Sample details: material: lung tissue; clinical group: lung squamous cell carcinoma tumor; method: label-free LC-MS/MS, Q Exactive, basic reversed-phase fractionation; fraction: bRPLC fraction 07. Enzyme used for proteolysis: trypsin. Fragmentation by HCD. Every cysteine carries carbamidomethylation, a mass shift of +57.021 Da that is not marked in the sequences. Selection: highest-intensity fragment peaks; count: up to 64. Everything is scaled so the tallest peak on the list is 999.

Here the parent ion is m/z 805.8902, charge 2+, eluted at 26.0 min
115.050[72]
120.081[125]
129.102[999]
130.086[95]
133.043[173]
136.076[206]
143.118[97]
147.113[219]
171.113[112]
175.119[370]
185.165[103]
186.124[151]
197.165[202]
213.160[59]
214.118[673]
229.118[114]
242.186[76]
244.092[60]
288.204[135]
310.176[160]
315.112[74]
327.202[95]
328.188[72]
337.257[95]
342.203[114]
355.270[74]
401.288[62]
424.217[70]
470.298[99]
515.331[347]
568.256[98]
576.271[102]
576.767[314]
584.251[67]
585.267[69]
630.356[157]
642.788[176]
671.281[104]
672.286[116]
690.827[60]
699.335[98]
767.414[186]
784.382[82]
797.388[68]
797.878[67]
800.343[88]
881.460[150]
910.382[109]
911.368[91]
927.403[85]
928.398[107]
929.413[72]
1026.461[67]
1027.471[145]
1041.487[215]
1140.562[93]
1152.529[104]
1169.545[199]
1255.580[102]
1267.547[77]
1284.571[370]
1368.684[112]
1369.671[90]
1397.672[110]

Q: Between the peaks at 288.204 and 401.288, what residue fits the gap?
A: Gap 113.084: leucine or isoleucine (L/I), residue mass 113.084.

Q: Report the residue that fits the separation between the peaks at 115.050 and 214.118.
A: The gap amounts to 99.068; the matching residue is valine (V) at residue mass 99.068.

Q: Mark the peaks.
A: y1 175.119, y2 288.204, y3 401.288, y4 515.331, y5 630.356, y6 767.414, y7 881.460, y8 1041.487, y9 1169.545, y10 1284.571, y10++ 642.788, y11 1397.672, y11++ 699.335, b1 115.050, b2 214.118, b3 327.202, y9-NH3 1152.529, y9-H2O++ 576.271, y9-NH3++ 576.767, y10-NH3 1267.547, y11-NH3++ 690.827, b4-H2O 424.217, a2 186.124, int. VI-CO 185.165, int. VI 213.160, int. ID 229.118, int. DQ 244.092, int. VID 328.188, imm(C(cam)) 133.043

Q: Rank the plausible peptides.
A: [Carbamyl]-AVIDQCNHDNILR
Confidence: 99%
Lower-ranked matches: none found

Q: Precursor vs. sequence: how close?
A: m/z calculated: 805.8888. Resulting error: +1.7 ppm.

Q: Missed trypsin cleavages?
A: None.